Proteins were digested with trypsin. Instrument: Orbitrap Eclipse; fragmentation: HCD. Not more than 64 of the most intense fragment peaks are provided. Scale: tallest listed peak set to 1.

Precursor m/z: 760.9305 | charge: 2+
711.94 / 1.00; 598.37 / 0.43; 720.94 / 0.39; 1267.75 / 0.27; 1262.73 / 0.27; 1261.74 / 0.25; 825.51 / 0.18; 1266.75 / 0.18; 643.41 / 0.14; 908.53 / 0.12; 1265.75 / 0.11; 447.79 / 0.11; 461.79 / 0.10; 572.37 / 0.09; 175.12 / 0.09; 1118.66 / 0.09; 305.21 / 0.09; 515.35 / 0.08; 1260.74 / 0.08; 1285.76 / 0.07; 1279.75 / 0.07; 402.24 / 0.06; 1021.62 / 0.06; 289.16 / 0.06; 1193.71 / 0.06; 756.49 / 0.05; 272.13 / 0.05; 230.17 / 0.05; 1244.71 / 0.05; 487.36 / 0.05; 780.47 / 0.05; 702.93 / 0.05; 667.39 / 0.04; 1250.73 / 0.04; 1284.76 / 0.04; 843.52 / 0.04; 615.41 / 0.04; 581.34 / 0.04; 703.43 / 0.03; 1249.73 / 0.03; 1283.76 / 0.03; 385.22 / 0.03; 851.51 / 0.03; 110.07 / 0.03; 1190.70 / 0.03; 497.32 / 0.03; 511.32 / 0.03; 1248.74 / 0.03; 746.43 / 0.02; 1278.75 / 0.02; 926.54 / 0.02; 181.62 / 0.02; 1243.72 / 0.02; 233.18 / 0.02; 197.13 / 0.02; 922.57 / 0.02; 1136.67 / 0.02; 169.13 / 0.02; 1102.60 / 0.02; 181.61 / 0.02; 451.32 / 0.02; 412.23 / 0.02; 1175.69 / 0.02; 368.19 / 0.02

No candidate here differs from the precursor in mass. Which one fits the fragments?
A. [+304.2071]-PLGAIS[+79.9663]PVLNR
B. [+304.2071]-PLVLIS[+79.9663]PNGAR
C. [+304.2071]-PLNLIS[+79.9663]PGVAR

The answer is A.

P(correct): 99%
Peak identities:
m/z 175.12: y(1)+
m/z 289.16: y(2)+
m/z 402.24: y(3)+
m/z 598.37: y(5)+
m/z 515.35: b(2)+
m/z 572.37: b(3)+
m/z 643.41: b(4)+
m/z 756.49: b(5)+
m/z 272.13: y(2)-NH3+
m/z 385.22: y(3)-NH3+
m/z 581.34: y(5)-NH3+
m/z 667.39: y(6)-H3PO4+
m/z 780.47: y(7)-H3PO4+
m/z 851.51: y(8)-H3PO4+
m/z 908.53: y(9)-H3PO4+
m/z 825.51: b(6)-H3PO4+
m/z 922.57: b(7)-H3PO4+
m/z 487.36: a(2)+
m/z 615.41: a(4)+
m/z 711.94: precursor-H3PO4++
m/z 169.13: int. PV-CO
m/z 197.13: int. PV
m/z 305.21: tag ion